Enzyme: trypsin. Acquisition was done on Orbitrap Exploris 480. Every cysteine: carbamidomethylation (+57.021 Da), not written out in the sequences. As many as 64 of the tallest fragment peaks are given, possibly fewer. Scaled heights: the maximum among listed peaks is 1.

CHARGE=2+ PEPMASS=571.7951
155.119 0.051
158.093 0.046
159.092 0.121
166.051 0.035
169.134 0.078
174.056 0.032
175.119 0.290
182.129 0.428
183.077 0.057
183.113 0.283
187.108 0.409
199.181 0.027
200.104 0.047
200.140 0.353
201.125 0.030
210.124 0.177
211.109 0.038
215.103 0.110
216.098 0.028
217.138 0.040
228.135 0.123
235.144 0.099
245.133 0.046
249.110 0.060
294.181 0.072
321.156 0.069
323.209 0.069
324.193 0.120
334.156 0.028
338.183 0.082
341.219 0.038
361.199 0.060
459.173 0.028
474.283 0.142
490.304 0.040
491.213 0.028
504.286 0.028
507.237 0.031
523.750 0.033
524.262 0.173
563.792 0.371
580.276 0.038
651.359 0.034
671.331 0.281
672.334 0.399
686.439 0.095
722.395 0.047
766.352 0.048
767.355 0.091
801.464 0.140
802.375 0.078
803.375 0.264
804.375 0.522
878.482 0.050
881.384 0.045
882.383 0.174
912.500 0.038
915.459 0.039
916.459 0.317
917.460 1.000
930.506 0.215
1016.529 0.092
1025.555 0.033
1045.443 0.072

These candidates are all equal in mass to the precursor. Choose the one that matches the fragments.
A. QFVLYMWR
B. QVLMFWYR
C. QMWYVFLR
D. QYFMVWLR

B. Matching b and y ions: 3 for A, 8 for B, 1 for C and 2 for D.

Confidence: 99%
Marked peaks:
mz,ion
158.093,y1-NH3
159.092,imm(W)
175.119,y1
200.140,a2
210.124,b2-H2O
211.109,b2-NH3
228.135,b2
321.156,y2-NH3
323.209,b3-H2O
324.193,b3-NH3
338.183,y2
341.219,b3
507.237,y3-NH3
524.262,y3
671.331,y4
802.375,y5
915.459,y6